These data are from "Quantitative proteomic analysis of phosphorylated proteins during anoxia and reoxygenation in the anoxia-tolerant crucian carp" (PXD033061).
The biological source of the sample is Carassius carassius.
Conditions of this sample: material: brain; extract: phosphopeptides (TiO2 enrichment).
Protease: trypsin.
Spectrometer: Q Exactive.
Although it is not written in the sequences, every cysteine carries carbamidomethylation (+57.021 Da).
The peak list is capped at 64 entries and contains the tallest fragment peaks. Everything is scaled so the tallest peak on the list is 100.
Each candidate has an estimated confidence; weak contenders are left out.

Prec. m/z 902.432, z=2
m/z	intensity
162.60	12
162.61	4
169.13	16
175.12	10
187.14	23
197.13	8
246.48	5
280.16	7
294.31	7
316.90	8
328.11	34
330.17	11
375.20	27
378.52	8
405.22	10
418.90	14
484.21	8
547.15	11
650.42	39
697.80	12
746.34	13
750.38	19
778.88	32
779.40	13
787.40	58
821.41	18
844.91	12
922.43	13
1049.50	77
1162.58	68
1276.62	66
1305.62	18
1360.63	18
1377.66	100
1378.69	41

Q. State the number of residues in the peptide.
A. Peptide length = 16 residues.

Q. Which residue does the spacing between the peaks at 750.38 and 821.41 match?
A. The distance between the peaks is 71.03, which fits the residue mass of alanine (A), 71.04.

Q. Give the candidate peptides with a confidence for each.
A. DDPVTNLNNAFEVAER 0.99

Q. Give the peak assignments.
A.
* 175.12 = y1
* 375.20 = y3
* 750.38 = y6
* 821.41 = y7
* 1049.50 = y9
* 1162.58 = y10
* 1276.62 = y11
* 787.40 = y14(2+)
* 844.91 = y15(2+)
* 328.11 = b3
* 778.88 = y14-NH3(2+)
* 169.13 = internal-PV-CO
* 197.13 = internal-PV

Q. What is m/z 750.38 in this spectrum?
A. It is y6 at m/z 750.38: the last 6 residues (FEVAER), charge 1+.

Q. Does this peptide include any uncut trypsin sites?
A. No.